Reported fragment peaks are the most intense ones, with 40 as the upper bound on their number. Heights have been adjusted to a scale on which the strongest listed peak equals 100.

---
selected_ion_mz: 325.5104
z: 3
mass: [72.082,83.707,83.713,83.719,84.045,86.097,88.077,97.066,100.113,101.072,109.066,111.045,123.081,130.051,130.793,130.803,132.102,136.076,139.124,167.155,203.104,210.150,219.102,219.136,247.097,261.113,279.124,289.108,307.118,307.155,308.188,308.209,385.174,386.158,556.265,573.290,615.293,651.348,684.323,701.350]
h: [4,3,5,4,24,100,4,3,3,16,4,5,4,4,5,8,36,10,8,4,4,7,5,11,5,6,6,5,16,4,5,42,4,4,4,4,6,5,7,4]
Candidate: QHHLGQAAL - 0.90
Mods: none | Monoisotopic mass: 973.5094 Da | Precursor mass error: +0.0 ppm | Matched intensity: 49% | Backbone bonds with an ion: 3 of 8 | Protein match: Myocyte-specific enhancer factor 2A (MEF2A, Q02078) | Precursor neutral mass: 973.509 Da | Residues the ladder does not order: Q1-G5
Matched peaks:
84.045,imm. Q-NH3
86.097,imm. L/I
101.072,a1
132.102,y1
385.174,b3-H2O
386.158,b3-NH3
556.265,b5-NH3
573.290,b5
684.323,b6-NH3
701.350,b6

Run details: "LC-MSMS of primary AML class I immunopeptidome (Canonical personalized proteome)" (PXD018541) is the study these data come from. The sample was obtained from Homo sapiens. Recorded for this sample: material: leukemic blasts; clinical group: acute myeloid leukemia; extract: MHC class I peptides. No digest: the peptides were measured without adding a protease. The data come from Q Exactive HF.